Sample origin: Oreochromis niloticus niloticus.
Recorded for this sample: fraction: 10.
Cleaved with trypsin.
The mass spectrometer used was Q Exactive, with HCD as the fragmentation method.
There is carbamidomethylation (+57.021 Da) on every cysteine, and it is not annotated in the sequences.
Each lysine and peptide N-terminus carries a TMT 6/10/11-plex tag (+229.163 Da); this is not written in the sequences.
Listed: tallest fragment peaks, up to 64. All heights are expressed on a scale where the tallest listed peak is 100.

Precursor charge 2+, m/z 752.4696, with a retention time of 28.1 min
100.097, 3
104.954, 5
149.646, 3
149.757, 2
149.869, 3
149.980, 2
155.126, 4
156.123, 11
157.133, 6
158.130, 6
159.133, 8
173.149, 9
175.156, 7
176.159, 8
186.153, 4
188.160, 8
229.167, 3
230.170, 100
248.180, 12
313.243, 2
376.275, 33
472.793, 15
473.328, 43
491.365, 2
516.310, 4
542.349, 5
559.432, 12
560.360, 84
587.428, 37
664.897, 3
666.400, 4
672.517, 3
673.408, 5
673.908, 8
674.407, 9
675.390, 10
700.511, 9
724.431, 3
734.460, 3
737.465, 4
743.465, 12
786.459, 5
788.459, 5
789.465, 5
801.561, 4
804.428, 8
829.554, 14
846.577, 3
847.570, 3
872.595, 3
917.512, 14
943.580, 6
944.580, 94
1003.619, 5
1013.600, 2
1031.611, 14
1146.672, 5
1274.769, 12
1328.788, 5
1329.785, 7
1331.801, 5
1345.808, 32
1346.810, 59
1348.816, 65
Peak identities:
| m/z | ion |
|---|---|
| 376.275 | y1 |
| 473.328 | y2 |
| 560.360 | y3 |
| 675.390 | y4 |
| 804.428 | y5 |
| 917.512 | y6 |
| 587.428 | b1 |
| 700.511 | b2 |
| 829.554 | b3 |
| 944.580 | b4 |
| 472.793 | b4++ |
| 1031.611 | b5 |
| 516.310 | b5++ |
| 542.349 | y3-H2O |
| 1013.600 | b5-H2O |
| 559.432 | a1 |
| 672.517 | a2 |
| 801.561 | a3 |
| 1003.619 | a5 |
| 743.465 | precursor-H2O++ |
| 230.170 | cleaved tag |
Suggested sequence: KLEDSPK
Confidence: confident, 99%
Formula: C59[13C]12H121N12[15N]3O19; Calculated monoisotopic mass: 1502.9277 Da; Mass error: -2.0 ppm; Bond coverage: 6 of 6; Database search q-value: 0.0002; Neutral mass: 1502.925 Da